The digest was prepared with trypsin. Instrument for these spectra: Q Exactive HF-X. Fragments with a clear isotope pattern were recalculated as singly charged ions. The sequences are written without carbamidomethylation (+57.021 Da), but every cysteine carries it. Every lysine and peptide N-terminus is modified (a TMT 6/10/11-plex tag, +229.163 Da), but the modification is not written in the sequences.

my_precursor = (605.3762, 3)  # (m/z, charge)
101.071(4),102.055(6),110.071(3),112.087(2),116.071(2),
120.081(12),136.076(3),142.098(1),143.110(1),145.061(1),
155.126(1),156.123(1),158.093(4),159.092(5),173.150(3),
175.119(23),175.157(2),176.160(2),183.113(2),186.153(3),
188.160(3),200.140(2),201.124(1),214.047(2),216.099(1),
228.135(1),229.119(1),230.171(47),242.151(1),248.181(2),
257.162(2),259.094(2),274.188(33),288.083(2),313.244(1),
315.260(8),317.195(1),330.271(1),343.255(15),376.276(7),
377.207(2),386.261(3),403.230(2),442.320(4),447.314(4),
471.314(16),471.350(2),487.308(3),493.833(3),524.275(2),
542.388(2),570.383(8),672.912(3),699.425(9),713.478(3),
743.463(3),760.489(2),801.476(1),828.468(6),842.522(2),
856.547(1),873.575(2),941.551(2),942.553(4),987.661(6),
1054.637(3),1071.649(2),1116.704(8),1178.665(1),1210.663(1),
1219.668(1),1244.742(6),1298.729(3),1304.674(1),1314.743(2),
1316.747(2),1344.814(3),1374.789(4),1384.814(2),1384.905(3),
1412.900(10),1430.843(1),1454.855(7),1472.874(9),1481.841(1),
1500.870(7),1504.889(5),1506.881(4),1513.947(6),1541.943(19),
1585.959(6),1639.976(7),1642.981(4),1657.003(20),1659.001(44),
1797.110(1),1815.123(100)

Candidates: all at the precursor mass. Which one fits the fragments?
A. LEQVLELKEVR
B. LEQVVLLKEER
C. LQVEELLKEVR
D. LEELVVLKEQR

Candidate C. The b and y ion matches total 10 for A, 4 for B, 14 for C and 3 for D.

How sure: 0.99
Peak assignments:
m/z 101.07: Q immonium
m/z 102.06: E immonium
m/z 112.09: R-NH3 immonium
m/z 158.09: y1-NH3
m/z 175.12: y1
m/z 230.17: tag ion
m/z 257.16: y2-NH3
m/z 274.19: y2
m/z 315.26: a1
m/z 343.26: b1
m/z 403.23: y3
m/z 471.31: b2
m/z 493.83: y6^2
m/z 542.39: a3
m/z 570.38: b3
m/z 699.43: b4
m/z 713.48: internal ELLK
m/z 743.46: y4-NH3
m/z 760.49: y4
m/z 828.47: b5
m/z 856.55: y5-NH3
m/z 873.58: y5
m/z 941.55: b6
m/z 1054.64: b7
m/z 1244.74: y8
m/z 1454.86: y10-NH3